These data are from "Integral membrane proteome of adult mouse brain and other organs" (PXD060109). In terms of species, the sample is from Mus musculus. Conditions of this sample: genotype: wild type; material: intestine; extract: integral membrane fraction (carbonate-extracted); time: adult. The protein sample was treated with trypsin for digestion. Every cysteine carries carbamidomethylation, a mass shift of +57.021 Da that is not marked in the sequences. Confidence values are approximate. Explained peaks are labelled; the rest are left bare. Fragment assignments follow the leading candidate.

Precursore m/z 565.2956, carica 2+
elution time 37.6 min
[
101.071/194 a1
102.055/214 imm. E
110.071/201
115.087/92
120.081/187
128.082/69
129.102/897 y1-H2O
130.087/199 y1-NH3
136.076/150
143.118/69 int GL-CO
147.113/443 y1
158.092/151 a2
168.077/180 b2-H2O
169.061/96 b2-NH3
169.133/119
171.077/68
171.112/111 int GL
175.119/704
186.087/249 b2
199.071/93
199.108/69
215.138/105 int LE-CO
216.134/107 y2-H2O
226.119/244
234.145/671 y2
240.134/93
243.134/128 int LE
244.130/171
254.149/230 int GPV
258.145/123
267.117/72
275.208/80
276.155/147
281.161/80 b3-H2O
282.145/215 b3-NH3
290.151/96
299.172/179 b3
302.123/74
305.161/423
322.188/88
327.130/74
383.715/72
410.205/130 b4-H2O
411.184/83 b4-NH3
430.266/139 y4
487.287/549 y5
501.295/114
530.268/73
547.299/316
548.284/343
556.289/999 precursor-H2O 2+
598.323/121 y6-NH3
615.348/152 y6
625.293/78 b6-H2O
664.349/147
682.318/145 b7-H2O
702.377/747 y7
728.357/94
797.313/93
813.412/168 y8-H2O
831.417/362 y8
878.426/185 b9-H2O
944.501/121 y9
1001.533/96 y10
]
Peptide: QGLESQGPVSK
Reliability: near certain
Next best: none in contention
Mods: none; Precursor mass error: -0.8 ppm; From protein: Transmembrane protein 161B (Tmem161b, Q8C2L6); Organism: Mus musculus; Measured neutral mass: 1128.577 Da; Order not fixed by the main ion series: P8-V9